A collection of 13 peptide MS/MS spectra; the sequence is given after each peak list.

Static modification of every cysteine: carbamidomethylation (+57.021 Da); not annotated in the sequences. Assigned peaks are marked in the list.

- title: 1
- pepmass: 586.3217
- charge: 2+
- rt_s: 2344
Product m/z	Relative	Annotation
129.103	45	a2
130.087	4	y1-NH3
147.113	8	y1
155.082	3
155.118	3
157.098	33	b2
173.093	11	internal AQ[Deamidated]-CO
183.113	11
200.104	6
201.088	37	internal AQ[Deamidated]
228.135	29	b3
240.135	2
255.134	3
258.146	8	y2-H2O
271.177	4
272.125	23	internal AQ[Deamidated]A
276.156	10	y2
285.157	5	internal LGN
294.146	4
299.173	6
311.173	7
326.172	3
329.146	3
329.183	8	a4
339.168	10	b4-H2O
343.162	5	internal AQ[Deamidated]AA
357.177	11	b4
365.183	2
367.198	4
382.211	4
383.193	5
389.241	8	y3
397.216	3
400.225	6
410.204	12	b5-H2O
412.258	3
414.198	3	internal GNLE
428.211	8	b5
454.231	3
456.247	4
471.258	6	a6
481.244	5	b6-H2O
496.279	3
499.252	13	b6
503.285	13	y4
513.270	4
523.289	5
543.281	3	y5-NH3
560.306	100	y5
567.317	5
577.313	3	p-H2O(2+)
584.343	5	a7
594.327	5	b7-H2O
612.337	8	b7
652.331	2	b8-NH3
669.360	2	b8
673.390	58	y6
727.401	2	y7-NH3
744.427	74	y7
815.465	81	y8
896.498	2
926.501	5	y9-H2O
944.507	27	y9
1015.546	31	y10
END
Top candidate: GVAQ[Deamidated]AALGNLEK (99%)
Monoisotopic mass: 1170.6245 Da
Intensity explained: 87%
From protein: FK506-binding protein-like (FKBPL, Q9UIM3)
Location: 293-304

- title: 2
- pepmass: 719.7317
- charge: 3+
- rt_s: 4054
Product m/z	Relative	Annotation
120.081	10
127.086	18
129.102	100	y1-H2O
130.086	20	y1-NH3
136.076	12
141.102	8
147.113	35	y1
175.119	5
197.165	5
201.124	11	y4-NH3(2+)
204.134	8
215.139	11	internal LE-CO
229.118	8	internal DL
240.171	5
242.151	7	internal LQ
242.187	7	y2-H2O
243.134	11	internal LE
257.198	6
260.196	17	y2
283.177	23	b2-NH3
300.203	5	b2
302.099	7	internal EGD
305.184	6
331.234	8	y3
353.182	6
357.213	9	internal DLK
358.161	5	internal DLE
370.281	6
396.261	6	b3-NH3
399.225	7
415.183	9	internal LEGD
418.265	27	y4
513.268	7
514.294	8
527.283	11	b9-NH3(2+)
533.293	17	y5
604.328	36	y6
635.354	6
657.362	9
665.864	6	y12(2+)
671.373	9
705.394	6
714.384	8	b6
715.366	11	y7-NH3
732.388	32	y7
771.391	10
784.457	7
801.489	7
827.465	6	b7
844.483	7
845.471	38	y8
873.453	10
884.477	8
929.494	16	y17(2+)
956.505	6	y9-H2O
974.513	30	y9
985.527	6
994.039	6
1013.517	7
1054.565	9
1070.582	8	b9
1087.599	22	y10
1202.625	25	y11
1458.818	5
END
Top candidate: [Carbamyl]-KKLEGDLKDLELQADSAIK (99%)
Monoisotopic mass: 2156.1689 Da
Intensity explained: 73%
From protein: Myosin-11 (MYH11, P35749)
Location: 1620-1638

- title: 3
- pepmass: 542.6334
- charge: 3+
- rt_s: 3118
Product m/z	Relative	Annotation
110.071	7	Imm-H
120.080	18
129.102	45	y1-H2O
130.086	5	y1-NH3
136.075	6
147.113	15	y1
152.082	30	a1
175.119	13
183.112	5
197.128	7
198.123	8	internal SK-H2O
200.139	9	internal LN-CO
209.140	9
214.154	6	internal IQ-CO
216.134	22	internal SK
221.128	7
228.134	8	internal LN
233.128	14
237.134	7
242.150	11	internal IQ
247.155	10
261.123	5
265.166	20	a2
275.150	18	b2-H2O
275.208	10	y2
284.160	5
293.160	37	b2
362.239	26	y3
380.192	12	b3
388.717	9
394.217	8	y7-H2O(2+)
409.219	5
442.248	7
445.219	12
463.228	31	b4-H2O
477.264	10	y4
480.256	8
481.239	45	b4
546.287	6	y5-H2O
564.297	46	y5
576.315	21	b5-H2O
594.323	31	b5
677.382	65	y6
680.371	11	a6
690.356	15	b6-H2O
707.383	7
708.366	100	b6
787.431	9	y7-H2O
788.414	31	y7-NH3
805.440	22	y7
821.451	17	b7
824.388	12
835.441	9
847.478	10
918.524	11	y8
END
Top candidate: [Acetyl]-HISTLNIQLSDSKK (99%)
Monoisotopic mass: 1624.8784 Da
Intensity explained: 81%
From protein: Myosin-11 (MYH11, P35749)
Location: 1365-1378

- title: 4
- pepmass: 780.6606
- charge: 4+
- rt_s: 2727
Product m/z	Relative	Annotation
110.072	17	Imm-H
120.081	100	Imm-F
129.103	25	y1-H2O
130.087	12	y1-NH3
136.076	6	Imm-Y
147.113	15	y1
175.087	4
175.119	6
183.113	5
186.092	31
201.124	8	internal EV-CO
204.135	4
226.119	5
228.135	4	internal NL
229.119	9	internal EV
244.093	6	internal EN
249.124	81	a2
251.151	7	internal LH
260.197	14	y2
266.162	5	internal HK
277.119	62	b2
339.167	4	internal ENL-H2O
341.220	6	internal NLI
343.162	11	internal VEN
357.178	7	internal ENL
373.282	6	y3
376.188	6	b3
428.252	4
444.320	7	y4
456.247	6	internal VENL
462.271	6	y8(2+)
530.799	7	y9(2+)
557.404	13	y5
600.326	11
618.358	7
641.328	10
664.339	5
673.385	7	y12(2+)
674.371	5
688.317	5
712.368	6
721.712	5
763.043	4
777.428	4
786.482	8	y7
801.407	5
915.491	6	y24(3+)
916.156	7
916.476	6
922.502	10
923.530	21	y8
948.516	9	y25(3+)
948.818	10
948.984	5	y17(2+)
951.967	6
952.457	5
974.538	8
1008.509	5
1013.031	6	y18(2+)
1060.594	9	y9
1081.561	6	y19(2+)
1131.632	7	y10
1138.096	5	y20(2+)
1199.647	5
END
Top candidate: FEVENLILHKDYSADTLAHHNDIALLK (99%)
Monoisotopic mass: 3118.6087 Da
Intensity explained: 74%
From protein: Urokinase-type plasminogen activator (PLAU, P00749)
Location: 254-280

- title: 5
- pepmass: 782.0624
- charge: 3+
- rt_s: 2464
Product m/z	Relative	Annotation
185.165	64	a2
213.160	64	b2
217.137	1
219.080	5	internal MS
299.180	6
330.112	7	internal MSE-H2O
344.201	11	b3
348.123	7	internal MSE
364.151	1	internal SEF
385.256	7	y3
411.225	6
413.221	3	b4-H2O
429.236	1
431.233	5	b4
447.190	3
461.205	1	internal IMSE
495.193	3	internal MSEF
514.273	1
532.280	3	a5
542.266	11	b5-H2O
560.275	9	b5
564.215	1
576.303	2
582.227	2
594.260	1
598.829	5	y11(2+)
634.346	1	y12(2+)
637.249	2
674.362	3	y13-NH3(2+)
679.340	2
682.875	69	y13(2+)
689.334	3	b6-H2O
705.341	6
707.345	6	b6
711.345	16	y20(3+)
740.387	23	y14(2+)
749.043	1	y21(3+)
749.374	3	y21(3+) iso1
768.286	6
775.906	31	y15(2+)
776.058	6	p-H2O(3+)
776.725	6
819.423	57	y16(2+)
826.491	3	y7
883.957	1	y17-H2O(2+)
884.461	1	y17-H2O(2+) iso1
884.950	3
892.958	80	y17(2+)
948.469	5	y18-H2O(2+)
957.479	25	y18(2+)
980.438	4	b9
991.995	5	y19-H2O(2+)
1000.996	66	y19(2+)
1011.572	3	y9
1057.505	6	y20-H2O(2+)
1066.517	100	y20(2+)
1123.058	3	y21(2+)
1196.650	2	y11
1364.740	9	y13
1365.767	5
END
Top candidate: VIMSEFSADPAGQGQGQQKPLR (99%)
Monoisotopic mass: 2343.1641 Da
Intensity explained: 93%
From protein: Serine/threonine-protein kinase SIK1 (SIK1, P57059)
Location: 2-23

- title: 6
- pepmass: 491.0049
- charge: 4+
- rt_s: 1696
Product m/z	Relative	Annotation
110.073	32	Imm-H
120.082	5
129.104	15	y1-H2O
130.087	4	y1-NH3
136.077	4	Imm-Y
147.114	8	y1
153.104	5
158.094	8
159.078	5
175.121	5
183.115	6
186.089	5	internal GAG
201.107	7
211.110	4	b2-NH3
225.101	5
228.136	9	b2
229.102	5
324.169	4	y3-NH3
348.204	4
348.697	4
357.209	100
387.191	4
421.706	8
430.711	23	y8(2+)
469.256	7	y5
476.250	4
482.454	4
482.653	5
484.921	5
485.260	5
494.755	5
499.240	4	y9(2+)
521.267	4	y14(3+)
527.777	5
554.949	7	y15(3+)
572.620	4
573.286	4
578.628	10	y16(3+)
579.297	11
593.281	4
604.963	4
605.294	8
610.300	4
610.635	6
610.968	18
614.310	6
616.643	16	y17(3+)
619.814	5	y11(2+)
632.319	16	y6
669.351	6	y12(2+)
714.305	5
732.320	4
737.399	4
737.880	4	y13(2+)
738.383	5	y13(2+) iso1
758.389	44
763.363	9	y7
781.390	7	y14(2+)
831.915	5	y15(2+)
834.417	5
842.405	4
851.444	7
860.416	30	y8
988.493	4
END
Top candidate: INATSHVIQHPMYGAGHK (99%)
Monoisotopic mass: 1959.9737 Da
Intensity explained: 41%
From protein: Dual E2 ubiquitin-conjugating enzyme/E3 ubiquitin-protein ligase BIRC6 (BIRC6, Q9NR09)
Location: 3837-3854

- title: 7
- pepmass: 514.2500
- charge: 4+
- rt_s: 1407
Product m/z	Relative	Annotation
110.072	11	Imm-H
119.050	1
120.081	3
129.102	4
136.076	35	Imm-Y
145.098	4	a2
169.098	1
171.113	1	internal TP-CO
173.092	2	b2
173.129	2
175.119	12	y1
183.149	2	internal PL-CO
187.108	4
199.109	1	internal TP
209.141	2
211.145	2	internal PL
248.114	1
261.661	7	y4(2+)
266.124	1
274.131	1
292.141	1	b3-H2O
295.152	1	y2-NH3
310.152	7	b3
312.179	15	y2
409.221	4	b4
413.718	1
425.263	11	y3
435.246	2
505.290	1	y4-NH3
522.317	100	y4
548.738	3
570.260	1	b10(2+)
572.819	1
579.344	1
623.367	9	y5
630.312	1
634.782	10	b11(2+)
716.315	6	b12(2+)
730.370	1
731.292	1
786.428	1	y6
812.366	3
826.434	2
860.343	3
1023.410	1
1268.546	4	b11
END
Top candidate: ATHVNTRDEDEYTPLHR (99%)
Monoisotopic mass: 2052.9613 Da
Intensity explained: 86%
From protein: Ankyrin repeat domain-containing protein 49 (ANKRD49, Q8WVL7)
Location: 98-114

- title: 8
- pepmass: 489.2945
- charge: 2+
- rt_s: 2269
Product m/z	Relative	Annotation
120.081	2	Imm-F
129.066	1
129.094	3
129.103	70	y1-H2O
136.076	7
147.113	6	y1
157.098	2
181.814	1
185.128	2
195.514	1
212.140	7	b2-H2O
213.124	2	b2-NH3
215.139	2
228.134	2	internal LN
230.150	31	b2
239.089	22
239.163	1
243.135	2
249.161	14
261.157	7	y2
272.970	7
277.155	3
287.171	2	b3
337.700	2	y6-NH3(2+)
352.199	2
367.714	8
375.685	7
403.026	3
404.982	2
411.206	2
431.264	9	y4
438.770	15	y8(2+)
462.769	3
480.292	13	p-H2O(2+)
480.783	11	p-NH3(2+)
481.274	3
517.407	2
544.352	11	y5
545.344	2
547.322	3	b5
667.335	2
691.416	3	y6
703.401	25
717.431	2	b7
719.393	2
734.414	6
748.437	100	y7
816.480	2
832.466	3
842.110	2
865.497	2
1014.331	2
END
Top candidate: TKGFLGLNK (99%)
Monoisotopic mass: 976.5706 Da
Intensity explained: 67%
From protein: Serine/threonine-protein kinase SIK1 (SIK1, P57059)
Location: 596-604

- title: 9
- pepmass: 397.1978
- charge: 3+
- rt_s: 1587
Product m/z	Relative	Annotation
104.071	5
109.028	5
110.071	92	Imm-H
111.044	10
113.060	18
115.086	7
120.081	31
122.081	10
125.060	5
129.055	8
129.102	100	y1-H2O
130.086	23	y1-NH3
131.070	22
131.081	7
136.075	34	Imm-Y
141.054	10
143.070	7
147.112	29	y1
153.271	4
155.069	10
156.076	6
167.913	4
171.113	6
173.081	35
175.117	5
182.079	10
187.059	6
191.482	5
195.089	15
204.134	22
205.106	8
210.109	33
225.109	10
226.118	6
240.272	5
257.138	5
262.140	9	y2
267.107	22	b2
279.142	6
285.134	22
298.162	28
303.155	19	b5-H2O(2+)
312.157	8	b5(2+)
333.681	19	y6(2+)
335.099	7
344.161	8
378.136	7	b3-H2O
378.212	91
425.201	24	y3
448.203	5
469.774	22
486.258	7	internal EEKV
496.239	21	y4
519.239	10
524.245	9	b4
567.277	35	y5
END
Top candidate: HEEKVAAYDK (99%)
Monoisotopic mass: 1188.5775 Da
Intensity explained: 46%
From protein: Myosin-9 (MYH9, P35579)
Location: 1401-1410

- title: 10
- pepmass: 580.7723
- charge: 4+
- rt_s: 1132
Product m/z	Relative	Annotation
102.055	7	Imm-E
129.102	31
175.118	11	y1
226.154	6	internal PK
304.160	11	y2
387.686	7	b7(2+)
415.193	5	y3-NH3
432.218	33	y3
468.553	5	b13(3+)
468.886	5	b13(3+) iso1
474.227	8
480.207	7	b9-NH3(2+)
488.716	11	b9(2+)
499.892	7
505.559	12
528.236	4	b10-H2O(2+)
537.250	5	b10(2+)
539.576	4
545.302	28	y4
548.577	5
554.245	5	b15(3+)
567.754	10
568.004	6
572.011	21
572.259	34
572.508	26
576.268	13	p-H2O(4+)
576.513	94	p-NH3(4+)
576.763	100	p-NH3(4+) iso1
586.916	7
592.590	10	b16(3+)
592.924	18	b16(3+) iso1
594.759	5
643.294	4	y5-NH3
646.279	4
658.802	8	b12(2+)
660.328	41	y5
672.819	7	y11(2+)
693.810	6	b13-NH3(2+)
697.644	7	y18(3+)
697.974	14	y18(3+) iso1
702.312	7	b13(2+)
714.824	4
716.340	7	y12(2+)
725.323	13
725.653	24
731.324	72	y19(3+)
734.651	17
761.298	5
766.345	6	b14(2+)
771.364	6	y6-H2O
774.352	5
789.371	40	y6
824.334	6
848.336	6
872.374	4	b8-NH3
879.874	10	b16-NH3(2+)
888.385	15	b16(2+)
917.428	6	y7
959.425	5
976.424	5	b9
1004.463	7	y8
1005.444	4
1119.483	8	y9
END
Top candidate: KTDRGTDDSPKDSQEDLQER (99%)
Monoisotopic mass: 2319.0575 Da
Intensity explained: 71%

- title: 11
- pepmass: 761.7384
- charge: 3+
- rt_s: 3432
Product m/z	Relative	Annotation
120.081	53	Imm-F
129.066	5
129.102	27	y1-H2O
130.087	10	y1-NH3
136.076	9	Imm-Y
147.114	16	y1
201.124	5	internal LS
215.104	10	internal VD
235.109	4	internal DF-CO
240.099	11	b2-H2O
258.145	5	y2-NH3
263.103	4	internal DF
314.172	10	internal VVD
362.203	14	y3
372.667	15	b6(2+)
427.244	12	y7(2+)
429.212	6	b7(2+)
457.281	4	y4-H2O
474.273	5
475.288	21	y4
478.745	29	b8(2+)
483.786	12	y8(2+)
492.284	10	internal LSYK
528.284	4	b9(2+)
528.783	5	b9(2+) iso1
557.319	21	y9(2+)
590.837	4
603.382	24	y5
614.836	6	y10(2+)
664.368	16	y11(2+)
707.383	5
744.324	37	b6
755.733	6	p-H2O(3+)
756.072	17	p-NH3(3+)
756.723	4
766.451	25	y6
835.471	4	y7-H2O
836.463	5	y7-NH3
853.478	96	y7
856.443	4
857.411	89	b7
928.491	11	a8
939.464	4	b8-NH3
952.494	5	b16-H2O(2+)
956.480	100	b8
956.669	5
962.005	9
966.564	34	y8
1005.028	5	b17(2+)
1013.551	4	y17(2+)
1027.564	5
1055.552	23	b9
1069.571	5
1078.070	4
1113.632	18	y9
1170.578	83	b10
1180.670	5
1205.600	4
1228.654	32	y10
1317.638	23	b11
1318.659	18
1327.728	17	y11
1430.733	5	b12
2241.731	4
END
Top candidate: [Acetyl]-SQSNRELVVDFLSYKLSQK (99%)
Monoisotopic mass: 2282.1907 Da
Intensity explained: 92%
From protein: Bcl-2-like protein 1 (BCL2L1, Q07817)
Location: 2-20

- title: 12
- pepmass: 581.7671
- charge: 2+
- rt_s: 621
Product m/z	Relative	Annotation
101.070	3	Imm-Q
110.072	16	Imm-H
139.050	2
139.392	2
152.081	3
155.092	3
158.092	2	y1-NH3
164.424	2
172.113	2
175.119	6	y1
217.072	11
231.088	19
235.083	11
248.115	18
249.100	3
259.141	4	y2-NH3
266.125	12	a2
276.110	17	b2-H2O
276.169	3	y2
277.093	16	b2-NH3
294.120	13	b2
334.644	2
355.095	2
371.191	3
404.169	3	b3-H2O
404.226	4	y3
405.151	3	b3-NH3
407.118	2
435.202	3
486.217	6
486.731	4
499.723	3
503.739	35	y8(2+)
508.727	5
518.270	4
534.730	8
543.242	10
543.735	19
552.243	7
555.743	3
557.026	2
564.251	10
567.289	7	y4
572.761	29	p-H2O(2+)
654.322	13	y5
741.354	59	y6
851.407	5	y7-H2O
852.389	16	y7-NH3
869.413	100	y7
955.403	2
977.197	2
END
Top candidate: [Acetyl]-NHQSSYQTR (99%)
Monoisotopic mass: 1161.5163 Da
Intensity explained: 68%
From protein: Serum paraoxonase/arylesterase 1 (PON1, P27169)
Location: 19-27

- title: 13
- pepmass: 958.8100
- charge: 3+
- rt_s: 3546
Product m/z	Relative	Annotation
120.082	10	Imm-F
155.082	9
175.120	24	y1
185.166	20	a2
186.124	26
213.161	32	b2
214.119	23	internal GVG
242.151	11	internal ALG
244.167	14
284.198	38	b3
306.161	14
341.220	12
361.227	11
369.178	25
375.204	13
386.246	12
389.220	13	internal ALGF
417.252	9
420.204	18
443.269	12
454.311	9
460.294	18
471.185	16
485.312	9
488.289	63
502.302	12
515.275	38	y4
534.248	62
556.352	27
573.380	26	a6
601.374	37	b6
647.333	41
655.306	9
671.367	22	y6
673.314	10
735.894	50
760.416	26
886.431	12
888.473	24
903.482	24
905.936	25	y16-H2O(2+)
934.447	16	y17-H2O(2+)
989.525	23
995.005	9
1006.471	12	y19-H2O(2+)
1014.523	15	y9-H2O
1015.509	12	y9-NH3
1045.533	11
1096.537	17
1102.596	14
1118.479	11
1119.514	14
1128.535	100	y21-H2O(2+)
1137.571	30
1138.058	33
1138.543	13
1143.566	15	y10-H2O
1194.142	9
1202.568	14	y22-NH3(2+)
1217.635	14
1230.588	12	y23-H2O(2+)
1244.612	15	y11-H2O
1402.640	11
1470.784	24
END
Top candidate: VLALGFPFGSGPPEGWTELTM[Oxidation]GVGPWR (90%)
Monoisotopic mass: 2873.4211 Da
Intensity explained: 39%
From protein: FK506-binding protein-like (FKBPL, Q9UIM3)
Location: 126-152

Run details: The sample originates from Homo sapiens. The enzyme used for digestion was trypsin. Fragmented using HCD.